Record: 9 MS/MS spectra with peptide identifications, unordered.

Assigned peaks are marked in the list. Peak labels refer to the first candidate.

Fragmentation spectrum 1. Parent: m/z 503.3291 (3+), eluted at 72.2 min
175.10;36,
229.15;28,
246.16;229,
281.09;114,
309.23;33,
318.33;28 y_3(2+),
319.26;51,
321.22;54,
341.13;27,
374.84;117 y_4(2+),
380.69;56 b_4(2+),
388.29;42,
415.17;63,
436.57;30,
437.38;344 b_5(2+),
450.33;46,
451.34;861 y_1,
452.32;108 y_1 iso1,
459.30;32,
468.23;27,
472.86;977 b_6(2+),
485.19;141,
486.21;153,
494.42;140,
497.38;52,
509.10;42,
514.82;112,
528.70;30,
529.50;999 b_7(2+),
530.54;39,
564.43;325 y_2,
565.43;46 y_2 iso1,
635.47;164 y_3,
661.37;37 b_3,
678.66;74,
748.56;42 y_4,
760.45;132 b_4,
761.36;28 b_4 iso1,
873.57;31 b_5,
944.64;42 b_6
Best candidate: (tmtpro)-ENLVIALK(tmtpro) (very strong)
Mods: a TMTpro tag on the N-terminus and a TMTpro tag on K8
Matched intensity: 73%
Protein: Acetyl-CoA carboxylase, isoform A (Acc, A1Z784)
Residues: 709-716
Stretches of unproven order: E1-L3

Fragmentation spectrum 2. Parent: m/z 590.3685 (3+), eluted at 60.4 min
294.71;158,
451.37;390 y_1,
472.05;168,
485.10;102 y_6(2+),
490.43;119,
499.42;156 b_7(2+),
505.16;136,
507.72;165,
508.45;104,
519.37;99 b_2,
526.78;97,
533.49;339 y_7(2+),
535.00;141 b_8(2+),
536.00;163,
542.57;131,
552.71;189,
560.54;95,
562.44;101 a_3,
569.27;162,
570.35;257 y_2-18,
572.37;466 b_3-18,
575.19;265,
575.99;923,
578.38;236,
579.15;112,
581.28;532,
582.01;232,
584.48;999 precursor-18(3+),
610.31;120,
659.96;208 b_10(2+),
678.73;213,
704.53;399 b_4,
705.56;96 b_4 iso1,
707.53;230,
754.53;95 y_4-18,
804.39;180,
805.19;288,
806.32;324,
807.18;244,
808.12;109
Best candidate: (tmtpro)-TLANPPVAIHK(tmtpro) (strong)
Mods: a TMTpro tag on the N-terminus and a TMTpro tag on K11
Matched intensity: 40%
Protein: Large ribosomal subunit protein mL41 (mRpL41, Q7JZM8)
Residues: 51-61
Stretches of unproven order: T1-L2, A3-N4, P6-V7, I9-H10

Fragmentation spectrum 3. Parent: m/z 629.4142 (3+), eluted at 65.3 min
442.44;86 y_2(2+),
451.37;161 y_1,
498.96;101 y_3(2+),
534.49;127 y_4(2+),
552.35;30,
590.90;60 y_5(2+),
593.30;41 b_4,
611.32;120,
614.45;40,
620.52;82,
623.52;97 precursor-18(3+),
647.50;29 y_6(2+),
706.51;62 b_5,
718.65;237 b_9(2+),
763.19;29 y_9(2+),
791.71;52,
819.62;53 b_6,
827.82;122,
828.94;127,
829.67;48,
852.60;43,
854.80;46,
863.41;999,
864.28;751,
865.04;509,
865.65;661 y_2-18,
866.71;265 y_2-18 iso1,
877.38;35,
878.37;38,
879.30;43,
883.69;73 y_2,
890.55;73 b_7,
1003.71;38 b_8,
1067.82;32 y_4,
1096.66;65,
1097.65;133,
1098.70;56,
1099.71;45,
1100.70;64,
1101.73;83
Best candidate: (tmtpro)-GGSSLLAIK(tmtpro)K(tmtpro) (very strong)
Mods: a TMTpro tag on the N-terminus, a TMTpro tag on K9 and a TMTpro tag on K10
Matched intensity: 39%
Stretches of unproven order: G2-S4

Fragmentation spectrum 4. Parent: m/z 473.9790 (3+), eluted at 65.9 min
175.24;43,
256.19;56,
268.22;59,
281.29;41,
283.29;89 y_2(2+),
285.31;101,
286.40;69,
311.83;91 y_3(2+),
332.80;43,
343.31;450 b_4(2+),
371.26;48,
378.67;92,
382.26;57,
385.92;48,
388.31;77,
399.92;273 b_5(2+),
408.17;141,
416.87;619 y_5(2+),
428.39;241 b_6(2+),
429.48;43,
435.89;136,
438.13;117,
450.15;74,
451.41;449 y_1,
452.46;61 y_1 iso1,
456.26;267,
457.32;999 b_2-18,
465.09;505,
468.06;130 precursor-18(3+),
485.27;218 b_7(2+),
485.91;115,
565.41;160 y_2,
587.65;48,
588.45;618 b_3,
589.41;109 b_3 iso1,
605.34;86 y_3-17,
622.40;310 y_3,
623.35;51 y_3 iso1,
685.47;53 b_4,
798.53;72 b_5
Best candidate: (tmtpro)-VAIPIGNK(tmtpro) (strong)
Mods: a TMTpro tag on the N-terminus and a TMTpro tag on K8
Matched intensity: 70%
Stretches of unproven order: V1-I3

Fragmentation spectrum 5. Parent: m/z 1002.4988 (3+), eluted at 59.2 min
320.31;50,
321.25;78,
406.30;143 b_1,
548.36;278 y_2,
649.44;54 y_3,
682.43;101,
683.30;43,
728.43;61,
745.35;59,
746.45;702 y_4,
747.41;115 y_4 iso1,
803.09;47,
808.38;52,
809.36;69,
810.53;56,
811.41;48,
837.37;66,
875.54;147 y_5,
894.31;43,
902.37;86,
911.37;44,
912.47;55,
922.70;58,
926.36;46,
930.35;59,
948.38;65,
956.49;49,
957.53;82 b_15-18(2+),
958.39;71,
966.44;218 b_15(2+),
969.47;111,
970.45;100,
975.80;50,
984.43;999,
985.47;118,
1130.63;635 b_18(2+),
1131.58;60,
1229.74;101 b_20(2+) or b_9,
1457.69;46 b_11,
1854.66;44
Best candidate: (tmtpro)-TPPQDDAAEEVEEESAQEPTPK(tmtpro) (strong)
Mods: a TMTpro tag on the N-terminus and a TMTpro tag on K22
Matched intensity: 47%
Protein: Regulator of chromosome condensation (Rcc1, P25171)
Residues: 512-533
Stretches of unproven order: P2-V11, E12-S15, A16-Q17, P21-K22

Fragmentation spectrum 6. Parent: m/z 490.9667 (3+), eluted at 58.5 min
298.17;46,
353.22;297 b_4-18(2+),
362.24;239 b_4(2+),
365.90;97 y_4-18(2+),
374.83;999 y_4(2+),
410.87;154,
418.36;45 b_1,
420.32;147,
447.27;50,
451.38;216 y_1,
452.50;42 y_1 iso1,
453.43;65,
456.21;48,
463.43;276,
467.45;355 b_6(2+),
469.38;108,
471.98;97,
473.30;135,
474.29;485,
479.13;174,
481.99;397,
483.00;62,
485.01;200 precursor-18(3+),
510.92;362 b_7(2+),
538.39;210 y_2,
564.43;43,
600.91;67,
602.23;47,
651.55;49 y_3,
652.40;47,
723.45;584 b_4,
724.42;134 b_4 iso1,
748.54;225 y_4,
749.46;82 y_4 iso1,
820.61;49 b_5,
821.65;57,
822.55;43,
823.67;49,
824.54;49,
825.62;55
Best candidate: (tmtpro)-LM(ox)SAPLSK(tmtpro) (very strong)
Mods: a TMTpro tag on the N-terminus, oxidation on M2 and a TMTpro tag on K8
Matched intensity: 61%
Stretches of unproven order: M2-A4

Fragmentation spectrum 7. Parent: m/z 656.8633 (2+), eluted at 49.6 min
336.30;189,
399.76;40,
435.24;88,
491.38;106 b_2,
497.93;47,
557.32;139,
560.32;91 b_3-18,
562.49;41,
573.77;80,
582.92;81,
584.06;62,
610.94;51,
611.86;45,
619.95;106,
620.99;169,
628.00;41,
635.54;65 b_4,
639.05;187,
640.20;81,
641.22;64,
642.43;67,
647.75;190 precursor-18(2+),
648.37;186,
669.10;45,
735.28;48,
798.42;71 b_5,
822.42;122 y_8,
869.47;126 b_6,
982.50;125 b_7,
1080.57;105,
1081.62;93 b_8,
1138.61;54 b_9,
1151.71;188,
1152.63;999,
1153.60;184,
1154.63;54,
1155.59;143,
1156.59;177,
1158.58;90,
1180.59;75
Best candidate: (tmtpro)-GESGYAIVGR (very strong)
Mods: a TMTpro tag on the N-terminus
Matched intensity: 21%
Protein: Viking, isoform A (vkg, Q9VMV5)
Residues: 1342-1351
Stretches of unproven order: G1-E2, S3-G4

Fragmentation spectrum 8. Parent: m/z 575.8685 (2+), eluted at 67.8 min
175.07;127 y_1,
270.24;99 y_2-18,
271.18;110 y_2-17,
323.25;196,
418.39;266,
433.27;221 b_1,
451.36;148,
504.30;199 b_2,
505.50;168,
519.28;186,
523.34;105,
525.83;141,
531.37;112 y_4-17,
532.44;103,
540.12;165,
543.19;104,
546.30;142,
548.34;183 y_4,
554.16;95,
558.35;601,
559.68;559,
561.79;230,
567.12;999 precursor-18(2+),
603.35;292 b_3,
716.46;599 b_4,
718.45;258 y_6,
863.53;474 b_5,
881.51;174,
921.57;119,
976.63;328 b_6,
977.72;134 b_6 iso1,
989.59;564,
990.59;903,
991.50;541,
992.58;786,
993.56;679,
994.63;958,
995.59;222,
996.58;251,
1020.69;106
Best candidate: (tmtpro)-QAVIFLR (very strong)
Mods: a TMTpro tag on the N-terminus
Matched intensity: 33%
Stretches of unproven order: none

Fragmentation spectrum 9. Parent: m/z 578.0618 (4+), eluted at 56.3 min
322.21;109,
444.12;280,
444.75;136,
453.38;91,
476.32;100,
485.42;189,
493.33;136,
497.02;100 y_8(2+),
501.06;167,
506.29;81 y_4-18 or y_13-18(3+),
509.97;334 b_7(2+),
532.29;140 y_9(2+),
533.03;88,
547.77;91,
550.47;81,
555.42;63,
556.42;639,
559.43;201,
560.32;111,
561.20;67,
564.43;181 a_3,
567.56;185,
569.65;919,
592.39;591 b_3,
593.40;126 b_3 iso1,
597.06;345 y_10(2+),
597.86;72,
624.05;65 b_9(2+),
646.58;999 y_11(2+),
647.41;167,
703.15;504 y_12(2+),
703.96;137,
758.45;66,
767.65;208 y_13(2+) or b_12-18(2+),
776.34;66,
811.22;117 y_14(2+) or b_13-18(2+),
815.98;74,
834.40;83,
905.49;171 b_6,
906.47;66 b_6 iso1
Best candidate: (tmtpro)-ASEPSEIVEAPHSFVIHR (very strong)
Mods: a TMTpro tag on the N-terminus
Matched intensity: 48%
Protein: Protein Peter pan (ppan, Q9VDE5)
Residues: 18-35
Stretches of unproven order: A1-E3, P4-E6, P11-R18

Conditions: The material is from Drosophila melanogaster. The study maps proteins in proximity to the receptor tyrosine kinase Alk in the Drosophila larval brain by in vivo proximity labelling with BirA*, TurboID and miniTurbo fused to endogenous Alk via CRISPR/Cas9 knock-in. Biotinylated proteins were enriched on streptavidin and quantified by multiplexed TMTpro LC-MS/MS against control brains. Conditions of this sample: material: larval brain; extract: streptavidin pull-down of biotinylated proteins. Proteins were cut into peptides with trypsin. The instrument in this experiment was Orbitrap Fusion Lumos; ions were fragmented by CID. Fragment tolerance: 0.5 m/z.